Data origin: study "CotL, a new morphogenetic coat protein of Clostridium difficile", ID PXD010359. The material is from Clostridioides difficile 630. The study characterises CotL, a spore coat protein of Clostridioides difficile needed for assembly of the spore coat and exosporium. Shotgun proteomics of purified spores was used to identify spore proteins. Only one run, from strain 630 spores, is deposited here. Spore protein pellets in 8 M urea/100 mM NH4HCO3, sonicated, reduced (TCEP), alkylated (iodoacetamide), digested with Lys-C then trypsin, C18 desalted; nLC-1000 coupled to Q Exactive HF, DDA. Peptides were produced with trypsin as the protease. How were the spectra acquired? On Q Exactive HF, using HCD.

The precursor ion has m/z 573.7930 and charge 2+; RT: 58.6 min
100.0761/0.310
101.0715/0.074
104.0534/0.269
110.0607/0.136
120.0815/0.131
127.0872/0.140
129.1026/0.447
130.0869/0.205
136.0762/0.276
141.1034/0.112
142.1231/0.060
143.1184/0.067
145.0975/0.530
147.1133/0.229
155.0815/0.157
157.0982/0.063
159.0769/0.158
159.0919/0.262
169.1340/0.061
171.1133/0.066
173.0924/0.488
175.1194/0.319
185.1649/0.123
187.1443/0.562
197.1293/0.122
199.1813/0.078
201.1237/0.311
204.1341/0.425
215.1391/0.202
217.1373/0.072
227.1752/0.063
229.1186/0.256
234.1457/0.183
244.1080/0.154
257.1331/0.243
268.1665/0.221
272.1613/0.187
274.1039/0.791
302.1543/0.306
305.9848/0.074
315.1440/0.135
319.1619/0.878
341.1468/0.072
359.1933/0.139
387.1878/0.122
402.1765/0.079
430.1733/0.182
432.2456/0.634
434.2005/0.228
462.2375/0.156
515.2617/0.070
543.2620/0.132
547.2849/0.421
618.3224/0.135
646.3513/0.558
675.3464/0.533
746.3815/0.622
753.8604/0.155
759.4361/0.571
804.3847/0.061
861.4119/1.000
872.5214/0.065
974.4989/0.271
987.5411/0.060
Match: ATIDAGWLD[Carbamidomethyl]K
Match confidence: favoured
Precursor neutral mass: 1145.571 Da
Ions assigned: 129.1026 is y1-H2O, 130.0869 is y1-NH3, 145.0975 is a2, 147.1133 is y1, 155.0815 is b2-H2O, 159.0919 is imm(W), 173.0924 is b2, 268.1665 is b3-H2O, 315.1440 is internal-AGW, 319.1619 is y2, 430.1733 is internal-DAGW, 432.2456 is y3, 618.3224 is y4, 675.3464 is y5, 746.3815 is y6, 861.4119 is y7, 974.4989 is y8